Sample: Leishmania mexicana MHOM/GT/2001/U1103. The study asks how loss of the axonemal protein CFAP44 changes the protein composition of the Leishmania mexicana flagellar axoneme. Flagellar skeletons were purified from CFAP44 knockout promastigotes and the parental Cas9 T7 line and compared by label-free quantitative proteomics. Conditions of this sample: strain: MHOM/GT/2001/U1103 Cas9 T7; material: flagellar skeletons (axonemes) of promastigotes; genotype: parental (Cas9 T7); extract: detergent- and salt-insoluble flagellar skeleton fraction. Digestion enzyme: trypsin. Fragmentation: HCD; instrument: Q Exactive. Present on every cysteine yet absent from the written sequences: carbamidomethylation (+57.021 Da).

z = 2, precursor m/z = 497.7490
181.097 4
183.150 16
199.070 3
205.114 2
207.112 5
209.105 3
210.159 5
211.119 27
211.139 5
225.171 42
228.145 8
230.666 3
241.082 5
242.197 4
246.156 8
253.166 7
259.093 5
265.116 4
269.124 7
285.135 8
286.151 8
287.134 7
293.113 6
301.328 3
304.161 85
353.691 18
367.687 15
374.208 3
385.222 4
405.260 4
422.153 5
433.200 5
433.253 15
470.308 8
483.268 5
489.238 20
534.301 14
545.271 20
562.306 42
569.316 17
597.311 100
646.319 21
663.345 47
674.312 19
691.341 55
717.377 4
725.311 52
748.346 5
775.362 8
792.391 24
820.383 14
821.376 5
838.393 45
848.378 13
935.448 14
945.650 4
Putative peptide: RIYEEER, probability 0.90
Mods: none
Elemental formula: C42H67N13O15
Calculated mass: 993.4880 Da
Mass error: -4.5 ppm
Share of listed intensity explained: 51%
Backbone bonds with an ion: 6 of 6
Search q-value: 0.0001
Protein's organism: Leishmania mexicana
Precursor neutral mass: 993.483 Da
Residues the ladder does not order: none
Assigned peaks:
241.08 int(EE-H2O)
242.20 a2
253.17 b2-NH3
259.09 int(EE)
265.12 int(YE-CO)
286.15 y2-H2O
287.13 y2-NH3
293.11 int(YE)
304.16 y2
405.26 a3
422.15 int(YEE)
433.20 y3
433.25 b3
489.24 p-NH3^2
545.27 b4-NH3
663.35 a5
674.31 b5-NH3
691.34 b5
725.31 y5
792.39 a6
820.38 b6
821.38 y6-NH3
838.39 y6